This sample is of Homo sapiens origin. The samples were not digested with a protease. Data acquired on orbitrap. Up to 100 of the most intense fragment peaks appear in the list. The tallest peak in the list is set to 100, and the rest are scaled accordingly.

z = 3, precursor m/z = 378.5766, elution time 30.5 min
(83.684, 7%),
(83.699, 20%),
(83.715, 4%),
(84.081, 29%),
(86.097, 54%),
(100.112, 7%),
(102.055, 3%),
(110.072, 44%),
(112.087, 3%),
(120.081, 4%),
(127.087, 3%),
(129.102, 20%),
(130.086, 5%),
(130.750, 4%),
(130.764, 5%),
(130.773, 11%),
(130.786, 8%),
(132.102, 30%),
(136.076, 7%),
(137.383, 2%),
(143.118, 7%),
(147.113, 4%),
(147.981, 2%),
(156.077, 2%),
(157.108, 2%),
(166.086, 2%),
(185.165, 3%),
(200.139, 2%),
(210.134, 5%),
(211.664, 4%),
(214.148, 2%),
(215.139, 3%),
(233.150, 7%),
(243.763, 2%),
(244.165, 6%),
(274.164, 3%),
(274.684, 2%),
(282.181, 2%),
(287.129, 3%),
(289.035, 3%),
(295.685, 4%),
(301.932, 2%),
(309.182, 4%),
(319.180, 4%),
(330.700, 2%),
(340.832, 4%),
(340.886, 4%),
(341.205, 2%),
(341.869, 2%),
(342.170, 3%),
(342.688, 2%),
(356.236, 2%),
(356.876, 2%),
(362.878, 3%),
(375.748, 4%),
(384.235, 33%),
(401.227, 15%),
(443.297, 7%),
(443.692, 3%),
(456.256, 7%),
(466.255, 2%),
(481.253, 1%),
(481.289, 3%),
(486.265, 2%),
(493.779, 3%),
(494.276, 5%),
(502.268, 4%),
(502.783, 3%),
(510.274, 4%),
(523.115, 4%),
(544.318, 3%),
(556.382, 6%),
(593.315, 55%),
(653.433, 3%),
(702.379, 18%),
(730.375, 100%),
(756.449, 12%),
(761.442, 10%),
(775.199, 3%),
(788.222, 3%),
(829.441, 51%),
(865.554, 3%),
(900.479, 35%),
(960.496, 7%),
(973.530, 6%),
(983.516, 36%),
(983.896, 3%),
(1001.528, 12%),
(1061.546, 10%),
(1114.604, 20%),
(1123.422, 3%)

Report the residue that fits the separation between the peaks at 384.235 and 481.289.
With a residue mass of 97.053, proline (P) matches the gap of 97.054.

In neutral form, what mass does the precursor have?
Computed: 1132.708 Da. Method: (m/z − 1.00728) × 3.

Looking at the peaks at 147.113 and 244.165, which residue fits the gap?
gap=97.052; residue=proline (P); residue mass=97.053

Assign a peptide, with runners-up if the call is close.
RINPPLAKPK (99%)

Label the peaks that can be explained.
immonium L/I = 86.097 | b3 = 384.235 | immonium K-NH3 = 84.081 | y1-H2O = 129.102 | y4 = 443.297 | y5 = 556.382 | y2 = 244.165 | y1-NH3 = 130.086 | y7²⁺ = 375.748 | y1 = 147.113 | b4 = 481.289 | b2-NH3²⁺ = 127.087 | y6 = 653.433 | immonium R-NH3 = 112.087